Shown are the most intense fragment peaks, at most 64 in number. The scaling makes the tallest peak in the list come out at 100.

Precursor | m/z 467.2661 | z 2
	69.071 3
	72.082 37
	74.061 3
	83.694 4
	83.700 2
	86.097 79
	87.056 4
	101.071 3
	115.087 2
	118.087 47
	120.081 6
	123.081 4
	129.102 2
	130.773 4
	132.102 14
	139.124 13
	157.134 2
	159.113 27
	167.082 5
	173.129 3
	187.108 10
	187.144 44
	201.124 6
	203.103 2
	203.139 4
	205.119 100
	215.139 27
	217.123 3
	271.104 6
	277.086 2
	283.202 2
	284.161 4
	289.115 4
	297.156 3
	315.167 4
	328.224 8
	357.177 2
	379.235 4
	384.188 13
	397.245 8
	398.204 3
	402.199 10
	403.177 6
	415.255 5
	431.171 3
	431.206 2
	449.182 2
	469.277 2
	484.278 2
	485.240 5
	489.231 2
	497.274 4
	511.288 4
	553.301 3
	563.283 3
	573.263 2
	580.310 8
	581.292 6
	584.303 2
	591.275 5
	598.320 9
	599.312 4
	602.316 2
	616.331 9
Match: TLLSNSISV (99%)
Elemental formula: C40H72N10O15; Monoisotopic mass: 932.5179 Da; Precursor error: -0.2 ppm; Intensity explained: 69%; Backbone bonds with an ion: 6 of 8; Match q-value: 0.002; From protein: Thymocyte selection-associated high mobility group box protein TOX (TOX, O94900); Precursor neutral mass: 932.518 Da; Residues whose order the peaks leave open: T1-L2, N5-S6
Marked peaks:
immonium V	72.082
a1	74.061
immonium L/I	86.097
immonium N	87.056
y1	118.087
internal LS-CO	173.129
y2-H2O	187.108
a2	187.144
internal LS	201.124
y2	205.119
b2	215.139
internal SNS-H2O	271.104
internal SNS	289.115
internal LSN-H2O	297.156
internal LSN	315.167
b3	328.224
b4-H2O	397.245
internal LSNS	402.199
b4	415.255
b5-H2O	511.288
b6-H2O	598.320
b6	616.331

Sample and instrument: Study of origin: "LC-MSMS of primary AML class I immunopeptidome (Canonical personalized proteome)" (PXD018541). The analysed material came from Homo sapiens. The samples were not digested with a protease. Measured on Q Exactive HF.